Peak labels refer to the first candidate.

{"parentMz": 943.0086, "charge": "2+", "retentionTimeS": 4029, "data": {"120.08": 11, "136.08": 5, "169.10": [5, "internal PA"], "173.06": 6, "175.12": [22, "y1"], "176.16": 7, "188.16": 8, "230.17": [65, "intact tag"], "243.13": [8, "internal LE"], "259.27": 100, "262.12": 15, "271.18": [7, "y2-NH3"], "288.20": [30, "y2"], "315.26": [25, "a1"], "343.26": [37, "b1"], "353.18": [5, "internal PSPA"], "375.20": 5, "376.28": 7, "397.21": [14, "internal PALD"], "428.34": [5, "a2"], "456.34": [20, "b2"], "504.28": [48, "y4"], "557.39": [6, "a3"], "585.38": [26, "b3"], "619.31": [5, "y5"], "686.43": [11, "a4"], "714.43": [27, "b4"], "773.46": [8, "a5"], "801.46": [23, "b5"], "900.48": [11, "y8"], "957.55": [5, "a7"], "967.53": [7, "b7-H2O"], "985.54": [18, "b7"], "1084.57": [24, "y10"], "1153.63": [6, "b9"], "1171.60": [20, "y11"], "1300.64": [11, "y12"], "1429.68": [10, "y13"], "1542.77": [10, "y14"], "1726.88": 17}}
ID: [TMT6plex]-LLEESPSPALDSEIR
ID confidence: very strong, 99%
Modified residues: a TMT 6/10/11-plex tag on the N-terminus
Chemical formula: C79[13C]4H138N19[15N]O29
Calculated mass: 1884.0043 Da
Explained intensity: 74%
Bonds covered: 11 of 14
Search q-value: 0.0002
Protein match: Biotin carboxylase 1 (accC1, P49787)
Residues: 238-252
Organism: Bacillus subtilis
Precursor neutral mass: 1884.003 Da

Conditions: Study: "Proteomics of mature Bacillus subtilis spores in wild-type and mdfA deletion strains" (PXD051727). This one is from Bacillus subtilis PY79. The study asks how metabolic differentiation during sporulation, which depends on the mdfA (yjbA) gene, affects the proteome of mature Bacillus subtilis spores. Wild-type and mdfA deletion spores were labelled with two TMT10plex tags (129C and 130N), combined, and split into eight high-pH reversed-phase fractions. The sample: strain: PY79; material: mature spores; extract: high pH reversed-phase peptide fraction; fraction: 1. Cleaved with trypsin. The mass spectrometer was Orbitrap Fusion.